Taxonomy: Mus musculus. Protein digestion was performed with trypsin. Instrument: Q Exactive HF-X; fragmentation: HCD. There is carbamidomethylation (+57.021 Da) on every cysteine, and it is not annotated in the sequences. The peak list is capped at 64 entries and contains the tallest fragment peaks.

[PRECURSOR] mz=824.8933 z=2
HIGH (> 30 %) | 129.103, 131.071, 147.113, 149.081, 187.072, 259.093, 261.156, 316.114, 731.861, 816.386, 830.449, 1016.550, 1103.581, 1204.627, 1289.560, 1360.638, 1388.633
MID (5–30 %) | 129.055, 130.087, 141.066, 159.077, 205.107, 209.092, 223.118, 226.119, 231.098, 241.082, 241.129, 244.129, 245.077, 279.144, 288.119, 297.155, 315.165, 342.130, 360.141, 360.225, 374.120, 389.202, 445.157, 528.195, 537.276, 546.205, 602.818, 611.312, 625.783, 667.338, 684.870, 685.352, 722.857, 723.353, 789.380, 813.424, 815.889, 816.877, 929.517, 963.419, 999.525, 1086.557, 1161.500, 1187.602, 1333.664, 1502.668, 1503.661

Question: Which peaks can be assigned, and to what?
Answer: 261.156 y2, 830.449 y7, 1103.581 y10, 187.072 b2, 129.103 y1-H2O, 731.861 y13++, 316.114 b3, 1204.627 y11, 1016.550 y9, 1388.633 b13, 1289.560 b12, 147.113 y1, 816.386 prec-NH3++, 1360.638 a13, 259.093 EE internal, 602.818 y11++, 929.517 y8, 445.157 b4, 815.889 prec-H2O++, 244.129 y2-NH3, 245.077 DE internal, 360.225 y3, 1503.661 b14 isotope, 130.087 y1-NH3, 374.120 DEE internal, 667.338 y12++, 813.424 y7-NH3, 1502.668 b14, 1161.500 b11, 789.380 y14++, 1086.557 y10-NH3, 342.130 EET-H2O internal, 159.077 a2, 1187.602 y11-NH3, 723.353 y13-NH3++, 999.525 y9-NH3, 1333.664 y12, 528.195 b5-H2O, 241.082 EE-H2O internal, 546.205 b5, 722.857 y13-H2O++, 288.119 a3, 231.098 ET internal, 360.141 EET internal

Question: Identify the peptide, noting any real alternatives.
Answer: ADEETSSVGREQVNK
ID confidence: 0.99

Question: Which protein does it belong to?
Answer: 5-azacytidine-induced protein 2 (Azi2, Q9QYP6), residues 78 to 92.